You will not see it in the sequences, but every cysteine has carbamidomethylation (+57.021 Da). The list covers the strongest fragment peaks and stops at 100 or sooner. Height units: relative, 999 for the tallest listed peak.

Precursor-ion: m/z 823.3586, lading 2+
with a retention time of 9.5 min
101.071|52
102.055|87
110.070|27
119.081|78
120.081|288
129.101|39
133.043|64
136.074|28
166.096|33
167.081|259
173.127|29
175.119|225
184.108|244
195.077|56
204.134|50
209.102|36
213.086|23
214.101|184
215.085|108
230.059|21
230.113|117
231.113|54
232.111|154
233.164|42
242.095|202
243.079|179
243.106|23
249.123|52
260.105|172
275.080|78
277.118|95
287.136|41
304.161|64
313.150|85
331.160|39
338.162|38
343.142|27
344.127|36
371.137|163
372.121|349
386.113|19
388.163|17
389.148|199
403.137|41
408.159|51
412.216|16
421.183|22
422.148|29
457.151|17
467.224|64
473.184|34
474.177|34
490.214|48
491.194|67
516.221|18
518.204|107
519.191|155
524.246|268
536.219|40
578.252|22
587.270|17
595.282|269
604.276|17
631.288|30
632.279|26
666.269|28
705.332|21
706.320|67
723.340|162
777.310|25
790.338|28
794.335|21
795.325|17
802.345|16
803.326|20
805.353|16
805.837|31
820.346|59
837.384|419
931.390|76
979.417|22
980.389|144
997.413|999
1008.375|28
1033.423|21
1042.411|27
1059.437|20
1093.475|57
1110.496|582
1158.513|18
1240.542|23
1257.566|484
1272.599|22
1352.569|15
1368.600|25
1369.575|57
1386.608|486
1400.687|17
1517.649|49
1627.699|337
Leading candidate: QMEFLCNQAGYER
Match confidence: high, 99%
Lower-ranked matches: none
Matched intensity: 72%
Bond coverage: 12 of 12
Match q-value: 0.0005
Residues the ladder does not order: none
Peak identities:
ion	m/z
a1+	101.071
imm(E)	102.055
imm(F)	120.081
imm(C(cam))	133.043
imm(Y)	136.074
y1+	175.119
a2+	232.111
b2-H2O+	242.095
b2-NH3+	243.079
int(EF-CO)	249.123
b2+	260.105
int(CN)	275.080
int(EF)	277.118
y2-NH3+	287.136
y2+	304.161
b3-H2O+	371.137
b3-NH3+	372.121
int(LCN)	388.163
b3+	389.148
int(CNQ)	403.137
int(MEF)	408.159
y3+	467.224
int(CNQA)	474.177
int(LCNQ)	516.221
b4-H2O+	518.204
b4-NH3+	519.191
y4+	524.246
b4+	536.219
y5-NH3+	578.252
y5+	595.282
b5-H2O+	631.288
b5-NH3+	632.279
y6-H2O+	705.332
y6-NH3+	706.320
y6+	723.340
y7+	837.384
y8-NH3+	980.389
y8+	997.413
b8-H2O+	1033.423
y9-NH3+	1093.475
y9+	1110.496
y10-NH3+	1240.542
y10+	1257.566
y11-H2O+	1368.600
y11-NH3+	1369.575
y11+	1386.608
y12+	1517.649

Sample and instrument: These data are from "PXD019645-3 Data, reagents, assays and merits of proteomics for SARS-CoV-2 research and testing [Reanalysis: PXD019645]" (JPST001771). Sample details: material: cells. Cleaved with trypsin. Spectra were acquired on Orbitrap Fusion Lumos.